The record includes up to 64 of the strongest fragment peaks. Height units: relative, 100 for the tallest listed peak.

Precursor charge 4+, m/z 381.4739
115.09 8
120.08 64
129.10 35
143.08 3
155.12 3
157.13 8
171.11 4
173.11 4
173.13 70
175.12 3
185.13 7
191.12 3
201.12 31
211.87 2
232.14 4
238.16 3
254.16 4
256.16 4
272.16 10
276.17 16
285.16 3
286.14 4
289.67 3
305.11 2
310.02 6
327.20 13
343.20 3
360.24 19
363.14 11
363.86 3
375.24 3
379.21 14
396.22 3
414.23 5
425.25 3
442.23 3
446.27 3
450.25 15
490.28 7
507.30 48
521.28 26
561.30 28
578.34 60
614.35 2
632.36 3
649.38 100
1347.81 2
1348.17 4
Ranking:
  FKVADLSLAAFGRK | near certain
Mods: none
Monoisotopic mass: 1521.8667 Da
Explained intensity: 81%
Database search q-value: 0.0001
From protein: Adenosylhomocysteinase (BJF96_g5168, A0A2J8F7L7)
Position in protein: 8-21
Organism: Verticillium dahliae
Precursor neutral mass: 1521.866 Da
Fragment annotation:
115.09 8 int AA-28
120.08 64 imm. F
129.10 35 y1-18
143.08 3 int AA
155.12 3 ?
157.13 8 int LA-28
171.11 4 int VA
173.11 4 ?
173.13 70 int LS-28
175.12 3 ?
185.13 7 int LA
191.12 3 ?
201.12 31 int LS
211.87 2 ?
232.14 4 ?
238.16 3 ?
254.16 4 y4(2+)
256.16 4 int LAA
272.16 10 int SLA
276.17 16 b2
285.16 3 ?
286.14 4 int VAD
289.67 3 y5(2+)
305.11 2 ?
310.02 6 ?
327.20 13 ?
343.20 3 ?
360.24 19 y3
363.14 11 ?
363.86 3 ?
375.24 3 b3
379.21 14 ?
396.22 3 ?
414.23 5 int KVAD
425.25 3 y8(2+)
442.23 3 ?
446.27 3 b4
450.25 15 ?
490.28 7 y4-17
507.30 48 y4
521.28 26 ?
561.30 28 b5
578.34 60 y5
614.35 2 ?
632.36 3 y6-17
649.38 100 y6
1347.81 2 ?
1348.17 4 ?

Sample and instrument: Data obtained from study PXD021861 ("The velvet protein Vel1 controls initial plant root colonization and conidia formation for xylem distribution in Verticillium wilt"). The sample under study is from Verticillium dahliae JR2. The sample: strain: JR2; material: mycelium; medium: potato dextrose medium; time: 72 h growth; extract: GFP-Trap affinity pull-down. Proteins were proteolysed with trypsin. The measurements were made on Q Exactive HF. The peak lists were processed by MaxQuant, which moves fragments of known charge to their 1+ m/z.